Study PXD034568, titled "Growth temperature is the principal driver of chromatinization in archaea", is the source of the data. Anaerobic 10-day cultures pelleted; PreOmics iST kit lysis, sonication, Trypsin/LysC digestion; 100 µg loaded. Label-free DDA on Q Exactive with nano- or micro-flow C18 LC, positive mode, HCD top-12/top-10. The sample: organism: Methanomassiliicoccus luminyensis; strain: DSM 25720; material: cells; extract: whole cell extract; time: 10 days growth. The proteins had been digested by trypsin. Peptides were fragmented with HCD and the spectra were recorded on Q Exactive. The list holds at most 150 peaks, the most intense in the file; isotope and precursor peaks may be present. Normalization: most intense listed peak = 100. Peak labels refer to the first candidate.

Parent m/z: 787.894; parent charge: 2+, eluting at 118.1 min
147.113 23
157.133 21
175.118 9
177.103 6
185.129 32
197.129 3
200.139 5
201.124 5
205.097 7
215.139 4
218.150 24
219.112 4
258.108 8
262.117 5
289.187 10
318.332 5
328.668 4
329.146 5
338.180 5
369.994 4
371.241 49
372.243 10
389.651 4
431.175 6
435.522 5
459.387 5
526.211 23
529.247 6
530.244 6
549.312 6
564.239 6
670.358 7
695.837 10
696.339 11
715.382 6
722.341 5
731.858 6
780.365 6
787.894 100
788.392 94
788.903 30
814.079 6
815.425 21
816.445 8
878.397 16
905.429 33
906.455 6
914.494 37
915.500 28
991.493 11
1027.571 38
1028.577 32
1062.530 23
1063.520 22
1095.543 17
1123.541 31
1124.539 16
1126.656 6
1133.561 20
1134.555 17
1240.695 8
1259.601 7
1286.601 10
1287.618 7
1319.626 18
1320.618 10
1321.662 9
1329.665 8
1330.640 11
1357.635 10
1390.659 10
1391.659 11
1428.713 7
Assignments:
| m/z | ion |
|---|---|
| 147.11 | y1 +K |
| 218.15 | y2 +A |
| 289.19 | y3 +A |
| 670.36 | y6 +FAY |
| 878.40 | y8 +AD[Cation:Na] |
| 991.49 | y9 +I |
| 1062.53 | y10 +A |
| 1133.56 | y11 +A |
| 1319.63 | y13 +GE |
| 1390.66 | y14 +A |
| 695.84 | y14^2 |
| 185.13 | b2 +LA |
| 905.43 | b10 |
| 1123.54 | b12 +FA |
| 1286.60 | b13 +Y |
| 1357.64 | b14 +A |
| 200.14 | y2-18 |
| 201.12 | y2-17 |
| 722.34 | y15-18^2 |
| 157.13 | a2 |
| 1095.54 | a12 |
| 787.89 | precursor^2 |
| 219.11 | int FA |
| 258.11 | int AGE |
| 329.15 | int AAGE |
| 696.34 | y14^2 13C |
| 788.39 | precursor^2 13C |
| 1124.54 | b12 13C |
| 1134.56 | y11 13C |
| 1320.62 | y13 13C |
| 1391.66 | y14 13C |
Ranking:
1) LAAGEAAIADFAYAAK with a sodium ion in place of a proton (+21.982 Da); the site is not settled | highly likely, 90%
Observed mass: 1573.773 Da